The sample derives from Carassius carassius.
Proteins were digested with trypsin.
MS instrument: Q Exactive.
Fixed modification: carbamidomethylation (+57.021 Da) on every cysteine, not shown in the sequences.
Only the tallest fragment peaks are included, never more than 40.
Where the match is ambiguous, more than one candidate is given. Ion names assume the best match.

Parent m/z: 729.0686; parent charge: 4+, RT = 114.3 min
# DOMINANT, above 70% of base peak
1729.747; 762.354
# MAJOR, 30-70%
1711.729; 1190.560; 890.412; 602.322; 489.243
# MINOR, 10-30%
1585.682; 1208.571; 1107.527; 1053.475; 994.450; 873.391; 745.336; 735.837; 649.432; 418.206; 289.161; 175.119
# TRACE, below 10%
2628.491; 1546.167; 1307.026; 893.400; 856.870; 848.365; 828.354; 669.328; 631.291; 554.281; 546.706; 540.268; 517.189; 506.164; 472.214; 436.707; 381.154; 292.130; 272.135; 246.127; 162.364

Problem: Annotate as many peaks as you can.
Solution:
762.354: y6+
1729.747: b15+
1711.729: b15-H2O+
489.243: y4+
890.412: y7+
602.322: y5+
1190.560: b10-H2O+
1208.571: b10+
289.161: y2+
1053.475: y8+
418.206: y3+
1107.527: b9+
873.391: y7-NH3+
994.450: b8+
745.336: y6-NH3+
735.837: b12++
1585.682: b13+
175.119: y1+
856.870: b15-NH3++
292.130: int(YQ)
828.354: b14-NH3++
272.135: y2-NH3+
631.291: b5+
436.707: y7-H2O++
669.328: b11-H2O++
381.154: b3+
472.214: y4-NH3+

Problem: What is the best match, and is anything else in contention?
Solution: NHELHFTDLTFDDSGMYQCIAENR
Confidence: near certain, 99%